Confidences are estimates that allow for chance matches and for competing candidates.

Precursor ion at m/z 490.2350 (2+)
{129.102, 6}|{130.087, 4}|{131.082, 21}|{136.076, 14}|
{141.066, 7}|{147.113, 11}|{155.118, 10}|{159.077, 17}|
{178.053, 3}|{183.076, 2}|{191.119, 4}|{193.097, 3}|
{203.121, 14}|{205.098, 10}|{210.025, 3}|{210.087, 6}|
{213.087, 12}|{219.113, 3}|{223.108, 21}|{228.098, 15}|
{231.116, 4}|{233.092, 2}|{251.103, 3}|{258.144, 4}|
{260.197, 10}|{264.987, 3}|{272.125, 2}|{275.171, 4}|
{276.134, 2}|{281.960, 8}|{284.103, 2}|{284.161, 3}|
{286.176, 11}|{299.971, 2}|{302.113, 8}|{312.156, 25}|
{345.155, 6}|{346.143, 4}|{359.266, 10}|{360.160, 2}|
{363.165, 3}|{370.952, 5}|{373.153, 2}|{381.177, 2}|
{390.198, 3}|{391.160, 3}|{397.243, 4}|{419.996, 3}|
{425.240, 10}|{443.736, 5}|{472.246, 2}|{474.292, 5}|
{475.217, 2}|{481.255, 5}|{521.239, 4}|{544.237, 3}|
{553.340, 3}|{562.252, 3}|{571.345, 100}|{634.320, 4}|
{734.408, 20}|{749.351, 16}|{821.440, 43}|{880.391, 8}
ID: VMDLMDQK
Reliability: 90%
Chemical formula: C40H70N10O14S2; Theoretical neutral mass: 978.4514 Da; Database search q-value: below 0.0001; Protein: Polypeptide N-acetylgalactosaminyltransferase 11 (Galnt11, Q921L8); Protein positions: 581-588; Neutral mass: 978.455 Da; Residues the ladder does not order: none
Assignments:
{129.102, 6} (y1-H2O)|{130.087, 4} (y1-NH3)|{131.082, 21} (none)|{136.076, 14} (none)|
{141.066, 7} (none)|{147.113, 11} (y1)|{155.118, 10} (none)|{159.077, 17} (none)|
{178.053, 3} (none)|{183.076, 2} (none)|{191.119, 4} (none)|{193.097, 3} (none)|
{203.121, 14} (a2)|{205.098, 10} (none)|{210.025, 3} (none)|{210.087, 6} (none)|
{213.087, 12} (none)|{219.113, 3} (none)|{223.108, 21} (none)|{228.098, 15} (none)|
{231.116, 4} (b2)|{233.092, 2} (none)|{251.103, 3} (none)|{258.144, 4} (y2-NH3)|
{260.197, 10} (none)|{264.987, 3} (none)|{272.125, 2} (none)|{275.171, 4} (y2)|
{276.134, 2} (none)|{281.960, 8} (none)|{284.103, 2} (none)|{284.161, 3} (none)|
{286.176, 11} (none)|{299.971, 2} (none)|{302.113, 8} (none)|{312.156, 25} (none)|
{345.155, 6} (none)|{346.143, 4} (b3)|{359.266, 10} (none)|{360.160, 2} (none)|
{363.165, 3} (none)|{370.952, 5} (none)|{373.153, 2} (none)|{381.177, 2} (none)|
{390.198, 3} (y3)|{391.160, 3} (none)|{397.243, 4} (none)|{419.996, 3} (none)|
{425.240, 10} (none)|{443.736, 5} (none)|{472.246, 2} (none)|{474.292, 5} (none)|
{475.217, 2} (none)|{481.255, 5} (none)|{521.239, 4} (y4)|{544.237, 3} (none)|
{553.340, 3} (none)|{562.252, 3} (none)|{571.345, 100} (none)|{634.320, 4} (y5)|
{734.408, 20} (none)|{749.351, 16} (y6)|{821.440, 43} (none)|{880.391, 8} (y7)

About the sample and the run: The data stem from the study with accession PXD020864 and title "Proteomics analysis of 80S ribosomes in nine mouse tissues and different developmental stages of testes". The sample was sourced from Mus musculus. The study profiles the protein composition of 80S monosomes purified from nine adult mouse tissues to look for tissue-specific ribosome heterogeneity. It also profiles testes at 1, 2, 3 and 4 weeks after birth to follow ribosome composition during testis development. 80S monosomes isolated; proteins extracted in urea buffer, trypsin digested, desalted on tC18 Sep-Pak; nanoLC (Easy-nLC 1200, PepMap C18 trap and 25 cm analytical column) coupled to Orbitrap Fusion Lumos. Experimental condition: material: kidney; time: adult; extract: 80S ribosome (monosome) proteins. The protein sample was treated with trypsin for digestion. Note that the data were acquired on Orbitrap Fusion Lumos with HCD fragmentation.